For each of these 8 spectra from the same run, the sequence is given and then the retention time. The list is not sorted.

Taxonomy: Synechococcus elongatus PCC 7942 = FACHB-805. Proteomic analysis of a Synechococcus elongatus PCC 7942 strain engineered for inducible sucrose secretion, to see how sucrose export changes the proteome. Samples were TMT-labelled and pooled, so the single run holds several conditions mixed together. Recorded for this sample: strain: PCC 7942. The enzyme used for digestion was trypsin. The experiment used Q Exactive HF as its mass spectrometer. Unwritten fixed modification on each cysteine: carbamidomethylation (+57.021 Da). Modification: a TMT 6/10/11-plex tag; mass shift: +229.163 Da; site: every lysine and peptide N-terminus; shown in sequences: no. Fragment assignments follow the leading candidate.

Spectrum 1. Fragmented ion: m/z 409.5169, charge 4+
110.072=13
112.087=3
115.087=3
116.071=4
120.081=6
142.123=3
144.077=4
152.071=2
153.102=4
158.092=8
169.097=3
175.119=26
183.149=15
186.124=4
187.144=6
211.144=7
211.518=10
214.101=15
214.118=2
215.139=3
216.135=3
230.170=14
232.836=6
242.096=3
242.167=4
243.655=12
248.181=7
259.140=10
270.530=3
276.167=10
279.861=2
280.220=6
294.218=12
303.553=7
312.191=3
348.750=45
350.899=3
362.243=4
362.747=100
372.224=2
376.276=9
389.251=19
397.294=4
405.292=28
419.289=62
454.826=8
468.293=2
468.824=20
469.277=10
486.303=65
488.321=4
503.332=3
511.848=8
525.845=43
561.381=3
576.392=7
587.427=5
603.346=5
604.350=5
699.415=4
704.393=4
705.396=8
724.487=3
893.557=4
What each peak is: 175.119 = y(1) +R | 276.167 = y(2) +T | 389.251 = y(3) +L | 486.303 = y(4) +P | 243.655 = y(4)^2 | 699.415 = y(6) +NV | 587.427 = b(1) +K | 294.218 = b(1)^2 | 724.487 = b(2) +H | 362.747 = b(2)^2 | 242.167 = b(2)^3 | 419.289 = b(3)^2 +L | 279.861 = b(3)^3 | 468.824 = b(4)^2 +V | 525.845 = b(5)^2 +N | 350.899 = b(5)^3 | 158.092 = y(1)-NH3 | 259.140 = y(2)-NH3 | 372.224 = y(3)-NH3 | 186.124 = y(3)-H2O^2 | 468.293 = y(4)-H2O | 469.277 = y(4)-NH3 | 893.557 = y(8)-H2O | 183.149 = internal PL-CO | 187.144 = internal LT-CO | 211.144 = internal PL | 214.118 = internal VN | 215.139 = internal LT | 312.191 = internal PLT | 110.072 = H immonium | 112.087 = R-NH3 immonium | 230.170 = tag ion
Proposed peptide: KHLVNVPLTR - 0.99
Recorded at 29.3 min

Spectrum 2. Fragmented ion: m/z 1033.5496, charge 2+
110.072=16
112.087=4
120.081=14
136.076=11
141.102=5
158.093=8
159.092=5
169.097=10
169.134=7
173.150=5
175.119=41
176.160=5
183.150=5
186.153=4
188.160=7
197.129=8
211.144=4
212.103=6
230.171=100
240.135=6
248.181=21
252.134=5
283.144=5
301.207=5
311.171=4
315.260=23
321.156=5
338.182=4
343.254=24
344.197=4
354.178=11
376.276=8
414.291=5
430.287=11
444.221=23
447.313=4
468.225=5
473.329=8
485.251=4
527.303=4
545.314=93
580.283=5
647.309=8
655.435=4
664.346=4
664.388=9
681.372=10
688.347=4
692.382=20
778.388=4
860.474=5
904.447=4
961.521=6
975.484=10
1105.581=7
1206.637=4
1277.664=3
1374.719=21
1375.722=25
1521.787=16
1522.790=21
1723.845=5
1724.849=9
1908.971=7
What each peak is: 175.119 = y(1) +R | 338.182 = y(2) +Y | 485.251 = y(3) +F | 681.372 = y(5) +PV | 1105.581 = y(10) | 1206.637 = y(11) +T | 1277.664 = y(12) +A | 1374.719 = y(13) +P | 1521.787 = y(14) +F | 1723.845 = y(16) +SD | 343.254 = b(1) +I | 430.287 = b(2) +S | 545.314 = b(3) +D | 692.382 = b(4) +F | 860.474 = b(6) +PA | 961.521 = b(7) +T | 158.093 = y(1)-NH3 | 321.156 = y(2)-NH3 | 468.225 = y(3)-NH3 | 664.346 = y(5)-NH3 | 778.388 = y(6)-NH3 | 527.303 = b(3)-H2O | 315.260 = a(1) | 664.388 = a(4) | 141.102 = internal PA-CO | 169.097 = internal PA | 169.134 = internal PV-CO | 197.129 = internal PV | 212.103 = internal NP | 240.135 = internal APA | 311.171 = internal NPV | 344.197 = internal PVF | 354.178 = internal PAAN | 112.087 = R-NH3 immonium | 120.081 = F immonium | 136.076 = Y immonium | 230.171 = tag ion | 1375.722 = y(13) M+1 | 1522.790 = y(14) M+1 | 1724.849 = y(16) M+1
Proposed peptide: ISDFPATAPAANPVFYR - 0.99
Recorded at 73.2 min

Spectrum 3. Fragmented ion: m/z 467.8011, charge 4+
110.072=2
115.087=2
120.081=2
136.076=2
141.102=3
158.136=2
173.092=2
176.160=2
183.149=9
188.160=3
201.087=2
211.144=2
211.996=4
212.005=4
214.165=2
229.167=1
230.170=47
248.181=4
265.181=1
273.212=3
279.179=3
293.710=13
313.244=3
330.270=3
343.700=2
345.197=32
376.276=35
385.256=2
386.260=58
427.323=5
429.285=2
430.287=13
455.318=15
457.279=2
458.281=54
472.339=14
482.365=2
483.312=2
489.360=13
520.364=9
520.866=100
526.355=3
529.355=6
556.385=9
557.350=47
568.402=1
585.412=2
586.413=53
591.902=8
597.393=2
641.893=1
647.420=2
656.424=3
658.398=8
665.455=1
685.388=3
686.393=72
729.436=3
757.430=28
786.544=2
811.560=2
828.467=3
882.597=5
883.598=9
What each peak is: 376.276 = y(1) +K | 489.360 = y(2) +I | 586.413 = y(3) +P | 293.710 = y(3)^2 | 472.339 = y(4)^2 +K | 520.866 = y(5)^2 +P | 556.385 = y(6)^2 +A | 591.902 = y(7)^2 +A | 656.424 = y(8)^2 +E | 345.197 = b(1) +D | 458.281 = b(2) +L | 557.350 = b(3) +V | 686.393 = b(4) +E | 757.430 = b(5) +A | 828.467 = b(6) +A | 641.893 = b(8)^2 +PK | 568.402 = y(3)-H2O | 647.420 = y(8)-H2O^2 | 430.287 = a(2) | 529.355 = a(3) | 658.398 = a(4) | 729.436 = a(5) | 173.092 = internal EA-CO | 183.149 = internal PI-CO | 201.087 = internal EA | 211.144 = internal PI | 427.323 = internal PK-CO | 455.318 = internal PK | 526.355 = internal APK | 597.393 = internal AAPK | 665.455 = internal PKPI | 230.170 = tag ion
Proposed peptide: DLVEAAPKPIK - 0.99
Recorded at 46.8 min

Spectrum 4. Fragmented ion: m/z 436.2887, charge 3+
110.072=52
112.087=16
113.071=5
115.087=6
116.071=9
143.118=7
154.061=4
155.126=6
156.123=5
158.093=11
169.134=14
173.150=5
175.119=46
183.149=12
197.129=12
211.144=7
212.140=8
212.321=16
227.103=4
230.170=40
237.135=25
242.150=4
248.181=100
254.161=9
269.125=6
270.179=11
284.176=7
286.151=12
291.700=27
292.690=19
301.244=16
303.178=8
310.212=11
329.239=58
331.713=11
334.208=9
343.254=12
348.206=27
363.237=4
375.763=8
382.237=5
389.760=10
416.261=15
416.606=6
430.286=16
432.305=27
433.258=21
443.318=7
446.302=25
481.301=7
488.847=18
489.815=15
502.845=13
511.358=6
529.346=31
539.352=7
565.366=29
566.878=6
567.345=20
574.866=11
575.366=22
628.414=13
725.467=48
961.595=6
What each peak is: 175.119 = y(1) +R | 303.178 = y(2) +Q | 416.261 = y(3) +I | 529.346 = y(4) +L | 628.414 = y(5) +V | 725.467 = y(6) +P | 363.237 = y(6)^2 | 489.815 = y(8)^2 +PR | 329.239 = b(1) +V | 291.700 = b(3)^2 +PR | 389.760 = b(5)^2 +PV | 446.302 = b(6)^2 +L | 502.845 = b(7)^2 +I | 566.878 = b(8)^2 +Q | 158.093 = y(1)-NH3 | 286.151 = y(2)-NH3 | 961.595 = y(8)-NH3 | 481.301 = y(8)-NH3^2 | 565.366 = b(3)-NH3 | 331.713 = b(4)-NH3^2 | 301.244 = a(1) | 430.286 = parent-H2O^3 | 169.134 = internal PV-CO | 197.129 = internal PV | 242.150 = internal IQ | 254.161 = internal PR | 310.212 = internal PVL | 112.087 = R-NH3 immonium | 230.170 = tag ion
Proposed peptide: VPRPVLIQR - 0.99
Recorded at 33.5 min

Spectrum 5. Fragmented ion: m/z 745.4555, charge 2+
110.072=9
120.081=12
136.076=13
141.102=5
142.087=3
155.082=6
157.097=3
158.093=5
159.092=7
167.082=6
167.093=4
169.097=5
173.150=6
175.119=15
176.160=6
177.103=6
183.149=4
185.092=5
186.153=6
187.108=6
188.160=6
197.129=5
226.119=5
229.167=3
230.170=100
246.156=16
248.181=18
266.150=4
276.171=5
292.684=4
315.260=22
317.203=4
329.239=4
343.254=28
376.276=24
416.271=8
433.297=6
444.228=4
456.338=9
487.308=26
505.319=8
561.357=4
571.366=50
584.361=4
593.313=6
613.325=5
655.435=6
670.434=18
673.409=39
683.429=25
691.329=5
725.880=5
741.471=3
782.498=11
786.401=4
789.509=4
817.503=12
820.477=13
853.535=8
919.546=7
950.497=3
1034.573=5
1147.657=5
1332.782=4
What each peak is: 376.276 = y(1) +K | 505.319 = y(2) +E | 673.409 = y(4) +PA | 820.477 = y(5) +F | 919.546 = y(6) +V | 1034.573 = y(7) +D | 1147.657 = y(8) +I | 343.254 = b(1) +I | 456.338 = b(2) +I | 571.366 = b(3) +D | 670.434 = b(4) +V | 817.503 = b(5) +F | 487.308 = y(2)-H2O | 315.260 = a(1) | 789.509 = a(5) | 141.102 = internal PA-CO | 169.097 = internal PA | 120.081 = F immonium | 230.170 = tag ion
Proposed peptide: IIDVFPAEK - 0.99
Recorded at 71.7 min

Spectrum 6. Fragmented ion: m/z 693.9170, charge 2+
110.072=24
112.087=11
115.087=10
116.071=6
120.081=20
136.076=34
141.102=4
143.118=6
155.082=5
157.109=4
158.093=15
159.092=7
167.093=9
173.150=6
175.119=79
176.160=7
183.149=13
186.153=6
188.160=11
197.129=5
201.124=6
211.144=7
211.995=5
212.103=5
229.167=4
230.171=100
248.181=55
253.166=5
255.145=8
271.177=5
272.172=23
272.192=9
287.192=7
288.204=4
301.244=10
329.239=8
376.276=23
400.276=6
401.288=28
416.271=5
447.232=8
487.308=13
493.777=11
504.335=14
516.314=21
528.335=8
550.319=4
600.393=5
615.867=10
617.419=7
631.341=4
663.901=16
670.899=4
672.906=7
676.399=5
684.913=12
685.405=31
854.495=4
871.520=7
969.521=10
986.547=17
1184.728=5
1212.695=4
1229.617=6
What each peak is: 175.119 = y(1) +R | 288.204 = y(2) +I | 401.288 = y(3) +L | 516.314 = y(4) +D | 631.341 = y(5) +D | 329.239 = b(1) +V | 416.271 = b(2) +S | 487.308 = b(3) +A | 600.393 = b(4) +I | 871.520 = b(6) +RD | 986.547 = b(7) +D | 493.777 = b(7)^2 | 550.319 = b(8)^2 +L | 157.109 = y(1)-H2O | 158.093 = y(1)-NH3 | 271.177 = y(2)-NH3 | 854.495 = b(6)-NH3 | 969.521 = b(7)-NH3 | 301.244 = a(1) | 684.913 = parent-H2O^2 | 685.405 = parent-NH3^2 | 112.087 = R-NH3 immonium | 230.171 = tag ion
Proposed peptide: VSAIRDDLIR - 0.99
Recorded at 42.1 min

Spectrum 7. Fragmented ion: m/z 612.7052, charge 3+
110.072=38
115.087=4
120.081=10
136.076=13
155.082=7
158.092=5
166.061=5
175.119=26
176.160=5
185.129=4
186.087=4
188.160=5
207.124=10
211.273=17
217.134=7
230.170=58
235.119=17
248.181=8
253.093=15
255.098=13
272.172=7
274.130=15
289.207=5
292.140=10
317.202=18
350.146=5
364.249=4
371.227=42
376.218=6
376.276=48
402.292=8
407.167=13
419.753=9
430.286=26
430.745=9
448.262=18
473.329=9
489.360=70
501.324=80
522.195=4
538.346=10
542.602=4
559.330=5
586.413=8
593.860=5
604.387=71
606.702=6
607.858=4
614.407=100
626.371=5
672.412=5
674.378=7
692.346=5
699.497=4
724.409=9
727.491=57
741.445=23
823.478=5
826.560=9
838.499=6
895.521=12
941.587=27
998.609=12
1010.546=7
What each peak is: 376.276 = y(1) +K | 489.360 = y(2) +L | 604.387 = y(3) +D | 741.445 = y(4) +H | 371.227 = y(4)^2 | 838.499 = y(5) +P | 419.753 = y(5)^2 | 895.521 = y(6) +G | 448.262 = y(6)^2 | 1010.546 = y(7) +D | 317.202 = b(1) +S | 430.286 = b(2) +L | 501.324 = b(3) +A | 614.407 = b(4) +L | 727.491 = b(5) +L | 826.560 = b(6) +V | 941.587 = b(7) +D | 998.609 = b(8) +G | 674.378 = b(11)^2 +PHD | 607.858 = b(10)-H2O^2 | 289.207 = a(1) | 402.292 = a(2) | 473.329 = a(3) | 586.413 = a(4) | 699.497 = a(5) | 606.702 = parent-H2O^3 | 155.082 = internal GP | 185.129 = internal LA | 207.124 = internal PH-CO | 235.119 = internal PH | 253.093 = internal HD | 292.140 = internal GPH | 350.146 = internal PHD | 407.167 = internal DGPH | 110.072 = H immonium | 230.170 = tag ion
Proposed peptide: SLALLVDGPHDLK - 0.99
Recorded at 64.1 min

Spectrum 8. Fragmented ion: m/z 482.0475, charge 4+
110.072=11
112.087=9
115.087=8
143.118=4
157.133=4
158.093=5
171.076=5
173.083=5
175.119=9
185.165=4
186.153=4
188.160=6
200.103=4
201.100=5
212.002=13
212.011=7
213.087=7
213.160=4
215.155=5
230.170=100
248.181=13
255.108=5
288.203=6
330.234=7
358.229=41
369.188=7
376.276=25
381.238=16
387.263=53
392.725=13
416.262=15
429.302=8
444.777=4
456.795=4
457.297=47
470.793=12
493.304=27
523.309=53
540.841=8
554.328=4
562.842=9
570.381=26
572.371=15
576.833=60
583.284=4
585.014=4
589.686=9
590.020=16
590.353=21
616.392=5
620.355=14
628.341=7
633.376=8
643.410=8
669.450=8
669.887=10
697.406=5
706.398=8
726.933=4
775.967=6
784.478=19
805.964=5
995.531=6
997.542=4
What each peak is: 376.276 = y(1) +K | 387.263 = y(5)^2 | 444.777 = y(6)^2 +D | 493.304 = y(7)^2 +P | 381.238 = y(8)^3 +R | 358.229 = b(1) +Q | 457.297 = b(2) +V | 570.381 = b(3) +L | 669.450 = b(4) +V | 784.478 = b(5) +D | 470.793 = b(6)^2 +R | 576.833 = b(8)^2 +PD | 633.376 = b(9)^2 +L | 697.406 = b(11)^2 +AG | 572.371 = y(3)-NH3 | 643.410 = y(4)-NH3 | 562.842 = y(8)-NH3^2 | 620.355 = y(9)-NH3^2 | 669.887 = y(10)-NH3^2 | 775.967 = y(12)-NH3^2 | 330.234 = a(1) | 429.302 = a(2) | 185.165 = internal VL-CO | 213.087 = internal PD | 213.160 = internal VL | 369.188 = internal DRP | 112.087 = R-NH3 immonium | 230.170 = tag ion
Proposed peptide: QVLVDRPDLAGRK - 0.99
Recorded at 33.0 min